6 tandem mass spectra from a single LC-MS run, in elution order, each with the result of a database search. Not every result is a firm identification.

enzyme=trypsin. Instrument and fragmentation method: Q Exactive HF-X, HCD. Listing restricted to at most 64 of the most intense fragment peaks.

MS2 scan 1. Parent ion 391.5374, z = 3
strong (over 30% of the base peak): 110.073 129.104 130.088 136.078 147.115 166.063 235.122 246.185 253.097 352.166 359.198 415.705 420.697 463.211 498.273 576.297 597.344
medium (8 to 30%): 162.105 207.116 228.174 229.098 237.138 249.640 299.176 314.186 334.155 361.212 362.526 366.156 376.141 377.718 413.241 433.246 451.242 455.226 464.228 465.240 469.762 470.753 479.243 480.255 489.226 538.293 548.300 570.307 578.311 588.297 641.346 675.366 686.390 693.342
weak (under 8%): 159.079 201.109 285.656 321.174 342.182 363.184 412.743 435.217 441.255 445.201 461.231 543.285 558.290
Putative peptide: unassigned

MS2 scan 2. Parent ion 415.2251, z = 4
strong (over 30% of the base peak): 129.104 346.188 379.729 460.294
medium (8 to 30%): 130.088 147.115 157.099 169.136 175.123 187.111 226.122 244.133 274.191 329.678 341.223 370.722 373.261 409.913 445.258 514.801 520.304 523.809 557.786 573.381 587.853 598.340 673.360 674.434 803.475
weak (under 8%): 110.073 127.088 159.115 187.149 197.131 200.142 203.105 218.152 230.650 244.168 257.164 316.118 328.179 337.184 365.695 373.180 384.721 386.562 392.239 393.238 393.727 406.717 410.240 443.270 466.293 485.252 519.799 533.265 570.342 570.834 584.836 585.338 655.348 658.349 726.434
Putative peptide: RAEQIKN[+0.9840]GTDVVGNR
Assignment confidence: 0.85
Mods: deamidation on N7; Precursor error: +10.2 ppm; Bonds covered: 7 of 14
Peak assignments: 175.123 -> y1; 346.188 -> y3; 445.258 -> y4; 485.252 -> b4; 598.340 -> b5; 726.434 -> b6; 557.786 -> b10++; 328.179 -> y3-H2O; 570.342 -> a5

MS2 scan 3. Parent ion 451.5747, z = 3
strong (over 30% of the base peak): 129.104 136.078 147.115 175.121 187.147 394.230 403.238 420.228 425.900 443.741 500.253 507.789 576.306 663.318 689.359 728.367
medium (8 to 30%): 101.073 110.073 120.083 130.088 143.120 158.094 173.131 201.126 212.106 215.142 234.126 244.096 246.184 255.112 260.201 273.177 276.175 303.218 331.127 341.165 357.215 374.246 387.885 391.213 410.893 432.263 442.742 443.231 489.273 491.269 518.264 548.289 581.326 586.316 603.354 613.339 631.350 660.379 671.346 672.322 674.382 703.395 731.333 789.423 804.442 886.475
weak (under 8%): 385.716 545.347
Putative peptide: KYQAGDLSDQVK isolated at M+1
Assignment confidence: 0.99
Mods: none; Bonds covered: 9 of 11
Peak assignments: 147.115 -> y1; 246.184 -> y2; 374.246 -> y3; 489.273 -> y4; 576.306 -> y5; 420.228 -> b3; 491.269 -> b4; 548.289 -> b5; 663.318 -> b6; 129.104 -> y1-H2O; 130.088 -> y1-NH3; 357.215 -> y3-NH3; 244.096 -> internal AGD; 331.127 -> internal SDQ; 101.073 -> imm Q; 136.078 -> imm Y

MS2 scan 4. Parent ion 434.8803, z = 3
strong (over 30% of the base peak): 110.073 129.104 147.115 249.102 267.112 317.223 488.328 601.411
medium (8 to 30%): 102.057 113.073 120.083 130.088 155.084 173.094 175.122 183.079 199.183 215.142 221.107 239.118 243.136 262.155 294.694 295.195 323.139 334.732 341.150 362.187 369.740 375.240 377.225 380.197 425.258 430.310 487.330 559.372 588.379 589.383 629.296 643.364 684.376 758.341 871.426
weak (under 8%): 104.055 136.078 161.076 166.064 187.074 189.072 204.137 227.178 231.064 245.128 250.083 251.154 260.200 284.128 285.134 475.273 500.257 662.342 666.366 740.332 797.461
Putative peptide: IEGMLEEDTHK isolated at M+1
Assignment confidence: 0.90
Mods: none; Bonds covered: 6 of 10
Peak assignments: 147.115 -> y1; 500.257 -> y4; 629.296 -> y5; 758.341 -> y6; 871.426 -> y7; 243.136 -> b2; 129.104 -> y1-H2O; 130.088 -> y1-NH3; 740.332 -> y6-H2O; 215.142 -> a2; 102.057 -> imm E; 104.055 -> imm M; 110.073 -> imm H

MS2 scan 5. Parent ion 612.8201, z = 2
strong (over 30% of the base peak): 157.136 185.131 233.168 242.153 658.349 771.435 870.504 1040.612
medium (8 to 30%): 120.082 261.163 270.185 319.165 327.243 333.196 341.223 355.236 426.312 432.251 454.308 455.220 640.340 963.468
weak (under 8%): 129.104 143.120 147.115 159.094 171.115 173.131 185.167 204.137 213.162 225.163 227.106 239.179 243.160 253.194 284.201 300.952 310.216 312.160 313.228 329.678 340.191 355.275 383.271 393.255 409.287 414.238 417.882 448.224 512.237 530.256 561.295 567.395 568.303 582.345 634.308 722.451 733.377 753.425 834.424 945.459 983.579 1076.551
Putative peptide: FIETVWDWK isolated at M+1
Assignment confidence: 0.99
Mods: none; Bonds covered: 8 of 8
Peak assignments: 147.115 -> y1; 333.196 -> y2; 448.224 -> y3; 634.308 -> y4; 733.377 -> y5; 834.424 -> y6; 963.468 -> y7; 1076.551 -> y8; 261.163 -> b2; 129.104 -> y1-H2O; 945.459 -> y7-H2O; 233.168 -> a2; 120.082 -> imm F; 159.094 -> imm W

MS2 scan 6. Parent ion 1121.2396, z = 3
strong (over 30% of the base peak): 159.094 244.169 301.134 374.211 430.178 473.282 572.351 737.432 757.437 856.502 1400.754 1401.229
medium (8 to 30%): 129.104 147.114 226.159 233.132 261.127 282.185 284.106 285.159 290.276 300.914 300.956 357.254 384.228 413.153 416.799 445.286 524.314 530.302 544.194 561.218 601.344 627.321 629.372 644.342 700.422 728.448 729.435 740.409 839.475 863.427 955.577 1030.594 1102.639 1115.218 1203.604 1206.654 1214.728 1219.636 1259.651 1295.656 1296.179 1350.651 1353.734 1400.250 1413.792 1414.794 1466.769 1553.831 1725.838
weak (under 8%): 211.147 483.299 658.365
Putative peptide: WNEMPIAIETC[+57.0215]QSFVSLFNEEHGLAVIPK isolated at M+2
Assignment confidence: 0.75
Competing matches: WNEMPIAIETC[+57.0215]Q[+0.9840]SFVSLFNEEHGLAVIPK isolated at M+1 - 0.10
Deamidation and a 13C precursor both add about 1 Da.
Peak assignments, assuming the first: 147.114 -> y1; 244.169 -> y2; 357.254 -> y3; 1206.654 -> y11; 1353.734 -> y12; 1259.651 -> y22++; 1400.250 -> y25++; 301.134 -> b2; 430.178 -> b3; 561.218 -> b4; 129.104 -> y1-H2O; 226.159 -> y2-H2O; 473.282 -> y9-H2O++; 284.106 -> b2-NH3; 413.153 -> b3-NH3; 544.194 -> b4-NH3; 282.185 -> internal PIA; 524.314 -> internal PIAIE; 159.094 -> imm W; 1400.754 -> y25++ M+1